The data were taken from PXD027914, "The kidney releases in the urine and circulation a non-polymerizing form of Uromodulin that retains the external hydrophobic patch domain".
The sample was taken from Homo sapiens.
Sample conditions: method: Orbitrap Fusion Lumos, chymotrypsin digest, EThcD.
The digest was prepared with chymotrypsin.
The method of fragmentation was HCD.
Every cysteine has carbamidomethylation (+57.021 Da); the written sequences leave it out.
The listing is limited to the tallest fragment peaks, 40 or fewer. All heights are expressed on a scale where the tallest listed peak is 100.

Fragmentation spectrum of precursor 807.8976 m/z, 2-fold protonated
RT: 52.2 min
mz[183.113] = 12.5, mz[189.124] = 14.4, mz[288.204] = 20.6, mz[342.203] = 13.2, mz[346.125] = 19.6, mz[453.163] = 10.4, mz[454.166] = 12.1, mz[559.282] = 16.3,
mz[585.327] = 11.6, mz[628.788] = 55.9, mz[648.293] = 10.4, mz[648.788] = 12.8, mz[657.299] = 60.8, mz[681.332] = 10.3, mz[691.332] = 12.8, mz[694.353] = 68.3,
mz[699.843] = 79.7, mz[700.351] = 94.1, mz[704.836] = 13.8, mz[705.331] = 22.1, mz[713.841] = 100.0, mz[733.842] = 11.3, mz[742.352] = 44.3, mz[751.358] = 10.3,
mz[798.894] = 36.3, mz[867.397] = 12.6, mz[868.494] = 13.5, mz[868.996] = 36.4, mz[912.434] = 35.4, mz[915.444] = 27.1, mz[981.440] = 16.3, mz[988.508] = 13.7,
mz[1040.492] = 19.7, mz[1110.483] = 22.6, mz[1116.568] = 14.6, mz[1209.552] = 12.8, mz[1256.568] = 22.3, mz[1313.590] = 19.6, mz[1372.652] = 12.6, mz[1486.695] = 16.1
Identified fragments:
- 189.124: y2
- 585.327: b4
- 628.788: b10++
- 648.293: b11-H2O++
- 648.788: b11-NH3++
- 657.299: b11++
- 700.351: b5
- 704.836: b12-H2O++
- 705.331: b12-NH3++
- 713.841: b12++
- 733.842: b13-NH3++
- 742.352: b13++
- 798.894: p-H2O++
- 912.434: b7
- 915.444: y9
- 1040.492: b8
- 1256.568: b10
- 1313.590: b11
- 1372.652: y12
- 1486.695: y13
Interpretation: KNWRDPDQTDGLGL 0.99
Modifications: none
Monoisotopic mass: 1613.7798 Da
Precursor mass error: +0.5 ppm
Explained intensity: 60%
Cleavages seen: 10 of 13
Organism: Homo sapiens
Stretches of unproven order: W3-R4, P6-D7, T9-D10